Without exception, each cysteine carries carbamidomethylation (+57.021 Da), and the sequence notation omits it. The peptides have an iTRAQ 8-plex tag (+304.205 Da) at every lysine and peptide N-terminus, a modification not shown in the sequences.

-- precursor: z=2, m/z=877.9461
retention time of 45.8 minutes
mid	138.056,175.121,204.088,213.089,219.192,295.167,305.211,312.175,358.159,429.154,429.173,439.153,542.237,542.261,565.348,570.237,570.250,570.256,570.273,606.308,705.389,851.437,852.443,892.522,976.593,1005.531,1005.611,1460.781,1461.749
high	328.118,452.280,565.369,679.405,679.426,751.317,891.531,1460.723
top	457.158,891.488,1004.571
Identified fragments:
mz,ion
295.167,y2 +IY
751.317,y6
452.280,b1 +F
565.369,b2 +L
679.405,b3 +N
891.488,b5 +PD
1004.571,b6 +I
1460.723,b10
213.089,int(PD)
358.159,int(DEI)
457.158,int(PDDE)
570.237,int(PDDEI)
305.211,whole tag
Peptide: FLNPDIPDDEIY
Reliability: 99%
Mass error: +3.4 ppm
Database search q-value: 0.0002
Source protein: ATP-dependent Clp protease proteolytic subunit (Ahy_Scaffold1g107334, A0A444WVF1)
Position in protein: 299-310
Stretches of unproven order: P4-D5, P7-E10, I11-Y12

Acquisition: The sample was sourced from Arachis hypogaea. Recorded for this sample: run type: fraction series; material: shell; extract: high-pH reversed-phase peptide fraction; itraq channels: mixed treatment conditions. Enzymatic digestion was performed using trypsin. These spectra were measured on TripleTOF 5600.